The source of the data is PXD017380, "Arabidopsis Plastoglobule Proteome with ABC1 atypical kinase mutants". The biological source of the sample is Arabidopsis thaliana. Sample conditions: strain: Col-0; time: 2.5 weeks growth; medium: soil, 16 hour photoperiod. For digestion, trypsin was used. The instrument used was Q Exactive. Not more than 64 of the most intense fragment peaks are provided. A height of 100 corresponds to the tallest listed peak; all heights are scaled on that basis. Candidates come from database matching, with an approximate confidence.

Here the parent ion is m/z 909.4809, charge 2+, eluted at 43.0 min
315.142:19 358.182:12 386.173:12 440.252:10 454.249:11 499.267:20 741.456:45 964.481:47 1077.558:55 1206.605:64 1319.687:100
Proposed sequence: WAGALLELSQFQTEPK
Confidence: 0.90
Formula: C84H128N20O25; Matched intensity: 77%; Cleavages seen: 5 of 15; Observed mass: 1816.947 Da; Order taken from the database: W1-G3, A4-L5, S9-K16
What each peak is: 315.142 b3 | 499.267 b5 | 964.481 y8 | 1077.558 y9 | 1206.605 y10 | 1319.687 y11